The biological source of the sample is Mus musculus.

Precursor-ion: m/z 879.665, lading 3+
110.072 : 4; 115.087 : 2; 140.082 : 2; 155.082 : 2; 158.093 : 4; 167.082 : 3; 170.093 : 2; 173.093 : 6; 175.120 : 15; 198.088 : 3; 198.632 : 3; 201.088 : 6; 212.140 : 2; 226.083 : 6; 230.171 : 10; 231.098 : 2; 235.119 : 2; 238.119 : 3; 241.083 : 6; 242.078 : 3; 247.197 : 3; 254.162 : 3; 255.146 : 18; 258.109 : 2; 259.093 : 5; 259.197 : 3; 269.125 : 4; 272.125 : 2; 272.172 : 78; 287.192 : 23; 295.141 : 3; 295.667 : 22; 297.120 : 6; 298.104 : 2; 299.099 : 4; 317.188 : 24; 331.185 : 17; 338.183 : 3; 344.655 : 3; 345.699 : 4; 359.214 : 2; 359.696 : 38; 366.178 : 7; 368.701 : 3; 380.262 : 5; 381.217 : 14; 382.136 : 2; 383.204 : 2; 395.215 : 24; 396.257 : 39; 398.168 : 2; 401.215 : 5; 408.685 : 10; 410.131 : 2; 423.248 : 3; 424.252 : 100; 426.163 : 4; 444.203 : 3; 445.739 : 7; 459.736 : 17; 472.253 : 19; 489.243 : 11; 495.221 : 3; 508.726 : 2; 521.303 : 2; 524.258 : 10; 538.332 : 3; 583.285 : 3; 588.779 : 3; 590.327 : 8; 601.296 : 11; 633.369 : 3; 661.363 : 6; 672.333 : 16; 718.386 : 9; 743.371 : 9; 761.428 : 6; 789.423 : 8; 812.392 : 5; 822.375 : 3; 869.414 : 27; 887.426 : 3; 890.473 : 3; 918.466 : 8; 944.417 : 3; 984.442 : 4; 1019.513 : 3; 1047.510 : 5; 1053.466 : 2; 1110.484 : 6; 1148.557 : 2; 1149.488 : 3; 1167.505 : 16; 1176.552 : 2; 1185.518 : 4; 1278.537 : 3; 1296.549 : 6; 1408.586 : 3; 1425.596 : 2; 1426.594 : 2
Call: (tmt)-GHPS(ph)AGAEEEGGS(ph)DGS(ph)AAEAEPR (confident)
Modifications: a TMT 6/10/11-plex tag on the N-terminus, phosphorylation on S4, phosphorylation on S13 and phosphorylation on S16
Formula: C93[13C]4H153N29[15N]O50P3
Calculated monoisotopic mass: 2635.9669 Da
Intensity explained: 70%
Bond coverage: 14 of 22
From protein: Eukaryotic translation initiation factor 3 subunit B (Eif3b, Q8JZQ9)
Residues: 108-130
Protein's organism: Mus musculus
Neutral mass: 2635.973 Da
Residues whose order the peaks leave open: A5-G6, E9-S16
Ion assignments: 175.120 y(1); 272.172 y(2); 401.215 y(3); 472.253 y(4); 601.296 y(5); 672.333 y(6); 743.371 y(7); 287.192 b(1); 424.252 b(2); 521.303 b(3); 344.655 b(4)++; 408.685 b(6)++; 444.203 b(7)++; 508.726 b(8)++; 158.093 y(1)-NH3; 254.162 y(2)-H2O; 255.146 y(2)-NH3; 383.204 y(3)-H2O; 583.285 y(5)-H2O; 812.392 y(8)-H3PO4; 984.442 y(10)-H3PO4; 590.327 b(4)-H3PO4; 295.667 b(4)-H3PO4++; 661.363 b(5)-H3PO4; 331.185 b(5)-H3PO4++; 718.386 b(6)-H3PO4; 359.696 b(6)-H3PO4++; 789.423 b(7)-H3PO4; 395.215 b(7)-H3PO4++; 918.466 b(8)-H3PO4; 459.736 b(8)-H3PO4++; 1047.510 b(9)-H3PO4; 524.258 b(9)-H3PO4++; 1176.552 b(10)-H3PO4; 588.779 b(10)-H3PO4++; 259.197 a(1); 396.257 a(2); 173.093 int. AE-CO; 201.088 int. AE; 231.098 int. EE-CO; 235.119 int. HP; 241.083 int. EE-H2O; 258.109 int. GAE; 259.093 int. EE; 272.125 int. AAE; 110.072 immonium H; 230.171 cleaved tag